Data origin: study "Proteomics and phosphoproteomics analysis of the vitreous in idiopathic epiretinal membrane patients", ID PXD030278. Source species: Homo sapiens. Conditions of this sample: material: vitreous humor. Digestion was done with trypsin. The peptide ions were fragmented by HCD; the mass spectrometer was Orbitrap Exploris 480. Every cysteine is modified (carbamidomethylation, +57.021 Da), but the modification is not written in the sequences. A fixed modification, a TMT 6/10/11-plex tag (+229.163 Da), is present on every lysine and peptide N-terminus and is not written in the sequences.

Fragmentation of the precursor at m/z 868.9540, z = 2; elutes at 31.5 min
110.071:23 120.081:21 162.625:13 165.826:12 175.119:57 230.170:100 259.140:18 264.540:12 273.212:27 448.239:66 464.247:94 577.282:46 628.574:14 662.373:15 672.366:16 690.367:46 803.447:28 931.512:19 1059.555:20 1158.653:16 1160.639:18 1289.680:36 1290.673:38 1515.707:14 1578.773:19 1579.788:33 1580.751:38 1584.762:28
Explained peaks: 230.170: cleaved tag, 464.247: y4, 448.239: b1, 175.119: y1, 690.367: b3, 577.282: b2, 1290.673: y11 M+1, 1289.680: y11, 803.447: b4, 1059.555: b6, 931.512: b5, 1160.639: y10, 259.140: y2-NH3, 1158.653: b7, 672.366: b3-H2O, 662.373: a3
Best candidate: W[+31.9898]ELLQQVDTSTR (0.90)
PTMs: dioxidation on W1 | Formula: C72[13C]4H122N19[15N]O26 | Calculated mass: 1735.8944 Da | Precursor error: -0.5 ppm | Bond coverage: 9 of 11 | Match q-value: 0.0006 | Measured neutral mass: 1735.893 Da